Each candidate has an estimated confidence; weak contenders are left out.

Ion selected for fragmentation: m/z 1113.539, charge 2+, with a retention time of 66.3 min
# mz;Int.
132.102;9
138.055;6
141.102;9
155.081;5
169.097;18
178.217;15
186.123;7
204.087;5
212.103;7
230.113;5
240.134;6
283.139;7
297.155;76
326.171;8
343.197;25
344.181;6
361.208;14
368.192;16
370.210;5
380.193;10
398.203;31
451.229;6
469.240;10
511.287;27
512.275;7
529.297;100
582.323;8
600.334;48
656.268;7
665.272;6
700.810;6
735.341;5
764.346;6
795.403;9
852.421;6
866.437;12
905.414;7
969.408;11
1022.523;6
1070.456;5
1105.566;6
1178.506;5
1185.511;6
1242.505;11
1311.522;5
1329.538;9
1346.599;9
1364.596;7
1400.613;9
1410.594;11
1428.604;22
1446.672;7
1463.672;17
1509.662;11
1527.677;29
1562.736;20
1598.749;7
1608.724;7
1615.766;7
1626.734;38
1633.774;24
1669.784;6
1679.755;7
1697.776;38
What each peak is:
| m/z | ion |
|---|---|
| 132.102 | y1 |
| 141.102 | int AP-28 |
| 169.097 | int AP |
| 212.103 | int QT-18 |
| 230.113 | int QT |
| 240.134 | int APA |
| 297.155 | int PAQ |
| 343.197 | y3-18 |
| 344.181 | y3-17 |
| 361.208 | y3 |
| 368.192 | int APAQ |
| 398.203 | int PAQT |
| 511.287 | y5-18 |
| 512.275 | y5-17 |
| 529.297 | y5 |
| 582.323 | y6-18 |
| 600.334 | y6 |
| 656.268 | b13-18^2+ |
| 665.272 | b13^2+ |
| 764.346 | b15^2+ |
| 905.414 | b9-64 |
| 969.408 | b9 |
| 1070.456 | b10 |
| 1178.506 | b12-64 |
| 1242.505 | b12 |
| 1311.522 | b13-18 |
| 1329.538 | b13 |
| 1400.613 | a14 |
| 1410.594 | b14-18 |
| 1428.604 | b14 |
| 1463.672 | b15-64 |
| 1509.662 | b15-18 |
| 1527.677 | b15 |
| 1562.736 | b16-64 |
| 1598.749 | a16 |
| 1608.724 | b16-18 |
| 1626.734 | b16 |
| 1633.774 | b17-64 |
| 1669.784 | a17 |
| 1679.755 | b17-18 |
| 1697.776 | b17 |
Proposed sequence: ENVDAM(+15.99)GVHTGDSVVVAPAQTL
How sure: probable
Molecular formula: C93H152N26O35S
Theoretical neutral mass: 2225.0634 Da
Share of listed intensity explained: 81%
Bond coverage: 10 of 21
Order not shown by the fragments: E1-H9, G11-D12, P18-A19, Q20-T21

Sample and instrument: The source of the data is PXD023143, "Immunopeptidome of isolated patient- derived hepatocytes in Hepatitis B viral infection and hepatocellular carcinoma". Derived from Homo sapiens. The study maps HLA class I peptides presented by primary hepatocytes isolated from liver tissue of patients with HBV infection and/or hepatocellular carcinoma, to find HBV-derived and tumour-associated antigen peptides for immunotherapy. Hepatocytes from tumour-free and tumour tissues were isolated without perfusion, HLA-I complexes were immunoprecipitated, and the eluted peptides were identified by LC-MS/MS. The sample: extract: HLA-I bound peptides (immunoprecipitation). The peptides went into the measurement without being digested by a protease. Fragmentation was carried out by HCD, with Orbitrap Fusion Lumos as the instrument.